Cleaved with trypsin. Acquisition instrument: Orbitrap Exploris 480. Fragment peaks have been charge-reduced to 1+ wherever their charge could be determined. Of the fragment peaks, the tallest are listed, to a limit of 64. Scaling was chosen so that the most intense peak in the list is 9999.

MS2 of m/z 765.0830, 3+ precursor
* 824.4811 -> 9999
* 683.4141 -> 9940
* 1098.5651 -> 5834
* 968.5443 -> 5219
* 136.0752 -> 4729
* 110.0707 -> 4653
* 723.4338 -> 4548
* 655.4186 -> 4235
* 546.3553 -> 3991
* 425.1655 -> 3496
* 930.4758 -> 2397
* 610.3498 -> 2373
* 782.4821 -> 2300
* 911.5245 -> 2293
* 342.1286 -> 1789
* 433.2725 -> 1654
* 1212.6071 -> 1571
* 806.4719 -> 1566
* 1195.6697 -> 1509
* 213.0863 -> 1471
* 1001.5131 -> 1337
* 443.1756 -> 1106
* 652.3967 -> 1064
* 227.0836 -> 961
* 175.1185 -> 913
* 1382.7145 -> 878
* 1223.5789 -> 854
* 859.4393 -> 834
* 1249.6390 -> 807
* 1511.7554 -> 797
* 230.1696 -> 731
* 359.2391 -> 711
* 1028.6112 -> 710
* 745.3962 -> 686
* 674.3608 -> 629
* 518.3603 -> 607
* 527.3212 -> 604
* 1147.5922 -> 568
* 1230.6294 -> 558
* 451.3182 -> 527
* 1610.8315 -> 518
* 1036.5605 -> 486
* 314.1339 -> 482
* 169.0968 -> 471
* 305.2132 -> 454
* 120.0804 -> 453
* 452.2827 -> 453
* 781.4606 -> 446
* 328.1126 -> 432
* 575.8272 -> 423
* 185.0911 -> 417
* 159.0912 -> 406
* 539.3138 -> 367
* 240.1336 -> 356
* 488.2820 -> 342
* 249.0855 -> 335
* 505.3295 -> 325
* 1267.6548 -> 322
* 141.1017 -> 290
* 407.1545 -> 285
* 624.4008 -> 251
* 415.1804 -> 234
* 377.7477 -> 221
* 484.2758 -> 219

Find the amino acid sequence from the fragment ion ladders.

The precursor's neutral mass is 2292.227 Da, given m/z 765.0830 and charge 3+.

y series | from C-terminus | start H2O + H+ (19.018):
y1 175.1185: +156.1007 = R
y3 359.2391: +184.1206 = a gap that fits A + L/I (order open)
y4 488.2820: +129.0429 = E
y5 674.3608: +186.0788 = W
y6 745.3962: +71.0354 = A
y7 859.4393: +114.0431 = N
y8 930.4758: +71.0365 = A
y9 1001.5131: +71.0373 = A
y10 1098.5651: +97.0520 = P
y11 1212.6071: +114.0420 = N
y13 1382.7145: +170.1074 = a gap that fits A + V, or G + L/I (order open)
y14 1511.7554: +129.0409 = E
y15 1610.8315: +99.0761 = V
Between the last y ion and the whole peptide (MH+): 682.40 = residues left unassigned

b series, N-terminal end first, starting from the mass of a proton (1.007):
b1 433.2725: +432.2652 = Q with the terminal +304.21
b2 546.3553: +113.0828 = L/I
b3 683.4141: +137.0588 = H
b4 782.4821: +99.0680 = V
b5 911.5245: +129.0424 = E
b6 968.5443: +57.0198 = G
b8 1195.6697: +227.1254 = a gap that fits A + R, or L/I + N, or Q + V (order open)

The complement of y 1212.6071 lies 113.09 from b 968.5443: L/I

Reading, N- to C-terminus: [+304.2071]-QLHVEGLNPAANAWE[184.1206 Da]R (unresolved stretches are given as masses). Leu and Ile weigh the same, so both are written L.

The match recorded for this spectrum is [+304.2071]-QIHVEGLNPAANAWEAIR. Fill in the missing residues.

AI weighs 184.121, for the gap of 184.1206.
Its calculated mass is 2292.230 Da, and the precursor gives 2292.227.

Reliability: firm, 99%
Ion assignments:
175.1185	y1
359.2391	y3
488.2820	y4
674.3608	y5
745.3962	y6
859.4393	y7
930.4758	y8
1001.5131	y9
1098.5651	y10
1212.6071	y11
1382.7145	y13
1511.7554	y14
1610.8315	y15
433.2725	b1
546.3553	b2
683.4141	b3
782.4821	b4
911.5245	b5
968.5443	b6
1195.6697	b8
518.3603	a2
655.4186	a3
141.1017	internal-PA-CO
169.0968	internal-PA
240.1336	internal-PAA
110.0707	imm H
159.0912	imm W
305.2132	tag ion